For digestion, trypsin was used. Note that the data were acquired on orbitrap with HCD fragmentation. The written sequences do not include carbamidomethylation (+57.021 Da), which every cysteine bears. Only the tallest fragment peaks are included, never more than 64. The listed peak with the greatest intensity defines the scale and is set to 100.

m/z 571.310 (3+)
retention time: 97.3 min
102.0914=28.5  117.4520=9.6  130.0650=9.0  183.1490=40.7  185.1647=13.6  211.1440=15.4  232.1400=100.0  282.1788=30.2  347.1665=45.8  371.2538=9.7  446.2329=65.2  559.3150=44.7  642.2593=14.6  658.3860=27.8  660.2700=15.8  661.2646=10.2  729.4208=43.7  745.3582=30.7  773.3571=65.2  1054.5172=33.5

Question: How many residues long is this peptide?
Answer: Number of residues: 15.

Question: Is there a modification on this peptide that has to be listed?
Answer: No modifications to list.

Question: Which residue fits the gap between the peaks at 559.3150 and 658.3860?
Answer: The two peaks differ by 99.0710; this matches valine (V), residue mass 99.0684.

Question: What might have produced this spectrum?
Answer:
* RDDWSLPLAVLVDGR: firm, 99%

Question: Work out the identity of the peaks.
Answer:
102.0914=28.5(?)  117.4520=9.6(?)  130.0650=9.0(?)  183.1490=40.7(internal LP-CO)  185.1647=13.6(?)  211.1440=15.4(internal LP)  232.1400=100.0(y2)  282.1788=30.2(internal PLA)  347.1665=45.8(y3)  371.2538=9.7(?)  446.2329=65.2(y4)  559.3150=44.7(y5)  642.2593=14.6(b5-H2O)  658.3860=27.8(y6)  660.2700=15.8(b5)  661.2646=10.2(?)  729.4208=43.7(y7)  745.3582=30.7(a6)  773.3571=65.2(b6)  1054.5172=33.5(b9)

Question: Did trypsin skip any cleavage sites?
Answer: The enzyme failed to cut after R1, giving a count of 1.

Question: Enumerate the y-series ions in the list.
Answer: y2, y3, y4, y5, y6 and y7.

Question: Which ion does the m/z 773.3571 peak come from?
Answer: Peak m/z 773.3571 -> b6: the first 6 residues (RDDWSL), charge 1+.

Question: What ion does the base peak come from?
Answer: m/z: 232.1400 | Ion: y2 | Description: the last 2 residues (GR), charge 1+